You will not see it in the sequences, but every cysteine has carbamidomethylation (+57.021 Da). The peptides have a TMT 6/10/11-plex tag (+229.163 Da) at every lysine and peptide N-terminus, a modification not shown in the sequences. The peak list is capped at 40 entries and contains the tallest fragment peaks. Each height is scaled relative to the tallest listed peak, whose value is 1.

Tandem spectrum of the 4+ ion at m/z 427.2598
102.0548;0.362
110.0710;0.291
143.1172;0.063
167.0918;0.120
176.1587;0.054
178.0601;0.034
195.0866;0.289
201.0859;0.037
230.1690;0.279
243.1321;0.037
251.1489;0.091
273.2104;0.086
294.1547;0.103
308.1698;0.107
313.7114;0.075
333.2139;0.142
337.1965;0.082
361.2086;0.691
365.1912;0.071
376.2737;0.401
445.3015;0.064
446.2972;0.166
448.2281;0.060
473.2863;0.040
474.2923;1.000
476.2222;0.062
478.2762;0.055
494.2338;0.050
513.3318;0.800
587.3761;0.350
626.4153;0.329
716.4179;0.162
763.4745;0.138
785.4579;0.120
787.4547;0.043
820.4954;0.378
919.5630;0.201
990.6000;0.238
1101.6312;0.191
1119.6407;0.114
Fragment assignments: 102.0548 is imm(E); 110.0710 is imm(H); 167.0918 is internal GH-CO; 195.0866 is internal GH; 201.0859 is internal EA; 230.1690 is intact tag; 243.1321 is internal LE; 251.1489 is internal HL; 294.1547 is internal VGH; 308.1698 is internal GHL; 313.7114 is y(3) 2+; 333.2139 is a(1); 361.2086 is b(1); 365.1912 is internal AVGH; 376.2737 is y(1); 446.2972 is a(2); 474.2923 is b(2); 513.3318 is y(2); 587.3761 is b(3); 626.4153 is y(3); 716.4179 is b(4); 763.4745 is y(4); 787.4547 is b(5); 820.4954 is y(5); 919.5630 is y(6); 990.6000 is y(7); 1101.6312 is y(8)-H2O; 1119.6407 is y(8)
Rank 1: MILEAVGHLHK
Estimated confidence: firm
Alternative assignments: none close
Chemical formula: C72[13C]8H134N18[15N]2O18S | Mass error: -0.8 ppm | Matched intensity: 90% | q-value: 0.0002 | Protein's organism: Nematostella vectensis | Observed mass: 1705.010 Da

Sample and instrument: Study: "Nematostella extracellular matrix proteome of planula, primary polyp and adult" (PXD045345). Sampled organism(s): Nematostella vectensis. Sample details: material: decellularized mesoglea (extracellular matrix). The proteins were cleaved with trypsin. Recorded on Q Exactive.